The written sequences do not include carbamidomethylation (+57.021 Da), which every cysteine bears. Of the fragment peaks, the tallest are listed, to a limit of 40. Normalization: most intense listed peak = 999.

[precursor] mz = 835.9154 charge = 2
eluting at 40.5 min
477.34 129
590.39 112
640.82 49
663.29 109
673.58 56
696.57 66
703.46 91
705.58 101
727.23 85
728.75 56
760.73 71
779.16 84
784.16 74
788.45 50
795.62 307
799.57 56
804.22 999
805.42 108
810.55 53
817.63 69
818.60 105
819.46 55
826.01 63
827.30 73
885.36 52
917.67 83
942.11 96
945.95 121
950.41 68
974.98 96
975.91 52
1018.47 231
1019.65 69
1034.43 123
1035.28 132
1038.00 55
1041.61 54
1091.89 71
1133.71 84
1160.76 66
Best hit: NFEM[+15.9949]DTLTLLSSKR (99%)
Formula: C71H119N19O25S | Error: -10.9 ppm | Share of listed intensity explained: 18% | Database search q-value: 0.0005 | From protein: Aspartate-semialdehyde dehydrogenase (asd, Q04797) | Residues: 28-41 | Taxon: Bacillus subtilis | Residues the ladder does not order: D5-T6, L7-T8, S11-R14
What each peak is:
477.34 129 "y4"
590.39 112 "y5"
640.82 49 "y11(2+)"
663.29 109 "?"
673.58 56 "?"
696.57 66 "?"
703.46 91 "y6"
705.58 101 "y12(2+)"
727.23 85 "?"
728.75 56 "?"
760.73 71 "?"
779.16 84 "y13(2+)"
784.16 74 "?"
788.45 50 "?"
795.62 307 "?"
799.57 56 "?"
804.22 999 "?"
805.42 108 "?"
810.55 53 "?"
817.63 69 "?"
818.60 105 "?"
819.46 55 "?"
826.01 63 "?"
827.30 73 "?"
885.36 52 "?"
917.67 83 "y8"
942.11 96 "?"
945.95 121 "?"
950.41 68 "b8-H2O"
974.98 96 "?"
975.91 52 "?"
1018.47 231 "?"
1019.65 69 "?"
1034.43 123 "?"
1035.28 132 "?"
1038.00 55 "?"
1041.61 54 "?"
1091.89 71 "?"
1133.71 84 "y10"
1160.76 66 "?"

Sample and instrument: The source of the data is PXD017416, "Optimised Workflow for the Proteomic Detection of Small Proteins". The sample analysed here came from Bacillus subtilis subsp. subtilis str. 168. Recorded for this sample: strain: 168 trp+; material: cells (intracellular proteins); extract: Arg-C digest; method: LTQ Orbitrap Elite, CID. These are CID spectra. Fragments were measured at unit resolution, so match them within 0.5 m/z.